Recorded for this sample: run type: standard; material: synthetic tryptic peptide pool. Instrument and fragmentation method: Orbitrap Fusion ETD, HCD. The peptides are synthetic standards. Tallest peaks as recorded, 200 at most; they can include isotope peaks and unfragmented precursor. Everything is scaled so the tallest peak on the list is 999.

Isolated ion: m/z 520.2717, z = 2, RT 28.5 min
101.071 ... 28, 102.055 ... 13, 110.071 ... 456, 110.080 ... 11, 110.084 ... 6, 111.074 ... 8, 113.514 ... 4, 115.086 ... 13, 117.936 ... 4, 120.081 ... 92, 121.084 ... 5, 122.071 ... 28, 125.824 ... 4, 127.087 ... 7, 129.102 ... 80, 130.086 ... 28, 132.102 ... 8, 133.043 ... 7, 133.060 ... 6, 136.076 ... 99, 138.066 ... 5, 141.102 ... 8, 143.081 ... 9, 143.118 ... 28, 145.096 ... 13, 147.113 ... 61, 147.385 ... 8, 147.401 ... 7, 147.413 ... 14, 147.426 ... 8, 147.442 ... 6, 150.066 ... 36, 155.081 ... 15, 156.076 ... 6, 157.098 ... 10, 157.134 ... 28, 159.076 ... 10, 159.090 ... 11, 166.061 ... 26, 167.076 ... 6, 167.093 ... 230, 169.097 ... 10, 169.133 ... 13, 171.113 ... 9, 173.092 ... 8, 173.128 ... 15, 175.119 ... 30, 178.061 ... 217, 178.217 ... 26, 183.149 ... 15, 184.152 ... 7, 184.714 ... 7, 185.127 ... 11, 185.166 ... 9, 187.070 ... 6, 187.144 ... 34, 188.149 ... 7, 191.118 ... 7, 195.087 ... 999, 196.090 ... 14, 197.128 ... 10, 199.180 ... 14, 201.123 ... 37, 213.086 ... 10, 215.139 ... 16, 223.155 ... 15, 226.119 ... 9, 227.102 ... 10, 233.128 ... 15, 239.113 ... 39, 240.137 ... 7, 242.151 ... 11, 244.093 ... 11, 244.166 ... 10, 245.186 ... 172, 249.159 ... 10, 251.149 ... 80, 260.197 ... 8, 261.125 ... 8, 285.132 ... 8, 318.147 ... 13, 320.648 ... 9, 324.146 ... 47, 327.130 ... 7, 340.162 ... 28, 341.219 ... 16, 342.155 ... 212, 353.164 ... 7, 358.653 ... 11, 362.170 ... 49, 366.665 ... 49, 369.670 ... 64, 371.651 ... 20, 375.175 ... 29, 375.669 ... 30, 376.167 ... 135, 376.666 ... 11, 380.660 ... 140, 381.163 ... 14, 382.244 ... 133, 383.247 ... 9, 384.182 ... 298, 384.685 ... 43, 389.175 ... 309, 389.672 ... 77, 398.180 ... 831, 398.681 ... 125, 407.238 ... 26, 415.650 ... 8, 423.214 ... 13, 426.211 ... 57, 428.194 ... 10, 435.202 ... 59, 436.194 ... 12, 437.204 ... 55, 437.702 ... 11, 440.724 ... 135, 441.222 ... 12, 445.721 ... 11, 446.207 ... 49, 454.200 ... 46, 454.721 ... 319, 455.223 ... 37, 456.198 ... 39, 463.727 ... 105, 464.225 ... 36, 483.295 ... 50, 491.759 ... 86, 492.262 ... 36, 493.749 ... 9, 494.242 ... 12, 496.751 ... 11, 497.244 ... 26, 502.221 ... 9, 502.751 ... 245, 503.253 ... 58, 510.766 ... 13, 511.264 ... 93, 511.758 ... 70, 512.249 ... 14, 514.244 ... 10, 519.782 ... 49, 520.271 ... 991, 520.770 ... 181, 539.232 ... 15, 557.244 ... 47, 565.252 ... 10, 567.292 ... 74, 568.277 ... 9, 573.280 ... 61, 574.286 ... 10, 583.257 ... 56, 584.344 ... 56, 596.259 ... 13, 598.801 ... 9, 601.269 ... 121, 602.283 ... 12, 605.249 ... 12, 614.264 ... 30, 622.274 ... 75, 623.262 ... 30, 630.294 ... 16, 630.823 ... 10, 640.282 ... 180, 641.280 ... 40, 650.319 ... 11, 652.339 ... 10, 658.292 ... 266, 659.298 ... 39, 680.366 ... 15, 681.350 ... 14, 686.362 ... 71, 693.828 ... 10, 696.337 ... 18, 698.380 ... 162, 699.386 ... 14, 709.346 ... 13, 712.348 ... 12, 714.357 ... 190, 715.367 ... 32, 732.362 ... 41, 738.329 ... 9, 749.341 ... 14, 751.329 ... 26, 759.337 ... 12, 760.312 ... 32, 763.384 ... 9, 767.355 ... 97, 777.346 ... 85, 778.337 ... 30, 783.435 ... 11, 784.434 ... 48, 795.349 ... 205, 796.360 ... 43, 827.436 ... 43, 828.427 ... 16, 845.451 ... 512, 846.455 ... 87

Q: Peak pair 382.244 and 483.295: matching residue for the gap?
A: The interval measures 101.051 and matches threonine (T), residue mass 101.048.

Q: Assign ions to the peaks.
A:
132.102  y(1)
245.186  y(2)
382.244  y(3)
483.295  y(4)
242.151  y(4)^2
584.344  y(5)
698.380  y(6)
845.451  y(7)
491.759  y(8)^2
195.087  b(2)
342.155  b(3)
456.198  b(4)
557.244  b(5)
658.292  b(6)
795.349  b(7)
398.180  b(7)^2
454.721  b(8)^2
680.366  y(6)-H2O
681.350  y(6)-NH3
827.436  y(7)-H2O
828.427  y(7)-NH3
324.146  b(3)-H2O
539.232  b(5)-H2O
640.282  b(6)-H2O
320.648  b(6)-H2O^2
777.346  b(7)-H2O
389.175  b(7)-H2O^2
445.721  b(8)-H2O^2
446.207  b(8)-NH3^2
167.093  a(2)
630.294  a(6)
767.355  a(7)
511.264  prec-H2O^2
511.758  prec-NH3^2
520.271  prec^2
223.155  int HL-CO
239.113  int TH
251.149  int HL
285.132  int HF
340.162  int TTH
454.200  int NTTH
110.071  immonium H
120.081  immonium F
111.074  immonium H 13C
121.084  immonium F 13C
196.090  b(2) 13C
383.247  y(3) 13C
389.672  b(7)-H2O^2 13C
398.681  b(7)^2 13C
455.223  b(8)^2 13C
492.262  y(8)^2 13C
520.770  prec^2 13C
641.280  b(6)-H2O 13C
659.298  b(6) 13C
699.386  y(6) 13C
778.337  b(7)-H2O 13C
796.360  b(7) 13C
846.455  y(7) 13C

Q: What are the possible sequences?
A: GHFNTTHLL
Reliability: 99%